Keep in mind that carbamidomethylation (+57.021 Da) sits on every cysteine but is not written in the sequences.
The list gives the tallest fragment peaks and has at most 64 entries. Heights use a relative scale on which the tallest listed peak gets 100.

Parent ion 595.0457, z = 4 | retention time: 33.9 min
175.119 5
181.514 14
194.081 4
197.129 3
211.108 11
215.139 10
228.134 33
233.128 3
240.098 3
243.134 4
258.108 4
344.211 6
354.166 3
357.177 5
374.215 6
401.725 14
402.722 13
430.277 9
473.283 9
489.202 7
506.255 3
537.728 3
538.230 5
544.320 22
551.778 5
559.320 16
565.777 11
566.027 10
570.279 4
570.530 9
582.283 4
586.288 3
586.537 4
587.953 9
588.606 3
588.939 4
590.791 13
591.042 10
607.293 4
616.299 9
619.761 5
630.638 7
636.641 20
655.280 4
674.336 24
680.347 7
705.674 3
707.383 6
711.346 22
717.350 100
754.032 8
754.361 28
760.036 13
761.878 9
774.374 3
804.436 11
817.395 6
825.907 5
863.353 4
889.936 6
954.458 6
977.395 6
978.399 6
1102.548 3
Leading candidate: VQELEQQYKEANDDKEAAIR (99%)
Modified residues: none
Theoretical neutral mass: 2376.1557 Da
Explained intensity: 60%
Bond coverage: 15 of 19
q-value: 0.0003
Precursor neutral mass: 2376.154 Da
Fragment annotation: y18³⁺ = 717.350, b2 = 228.134, y17³⁺ = 674.336, y16³⁺ = 636.641, y5 = 559.320, y7²⁺ = 401.725, p-NH3⁴⁺ = 590.791, y19³⁺ = 760.036, b2-NH3 = 211.108, int(EL-CO) = 215.139, p-NH3⁴⁺ iso1 = 591.042, y13²⁺ = 761.878, y11²⁺ = 616.299, y4 = 430.277, y19⁴⁺ iso1 = 570.530, y12²⁺ = 680.347, y6²⁺ = 344.211, y14-NH3²⁺ = 817.395, y15²⁺ = 889.936, y16²⁺ = 954.458, b3 = 357.177, y14²⁺ = 825.907, y10²⁺ = 551.778, y1 = 175.119, y19⁴⁺ = 570.279, int(QE) = 258.108, int(EL) = 243.134, b5-NH3 = 582.283, y11-H2O²⁺ = 607.293, int(QE-H2O) = 240.098, y10 = 1102.548
Likely co-fragmented peptide: KMHMDGYNPYAVAQR, charge 3, m/z 594.28; its peaks: y3 = 374.215, y4 = 473.283, y5 = 544.320, y6 = 707.383, y7 = 804.436, b7 = 863.353, b8 = 977.395

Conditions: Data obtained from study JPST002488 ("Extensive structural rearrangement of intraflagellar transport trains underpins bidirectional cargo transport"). This one is from Chlamydomonas reinhardtii. The study determines the structure of retrograde intraflagellar transport trains in Chlamydomonas cilia using cryo-electron tomography and in situ cross-linking mass spectrometry. Cilia from a temperature-sensitive dynein-2 mutant, shifted to the restrictive temperature to enrich retrograde trains, were cross-linked with DSSO during deciliation. Size-exclusion fractions of the digest were analysed by LC-MS in two independent preparations. enzyme=trypsin. Spectra were acquired on Orbitrap Eclipse.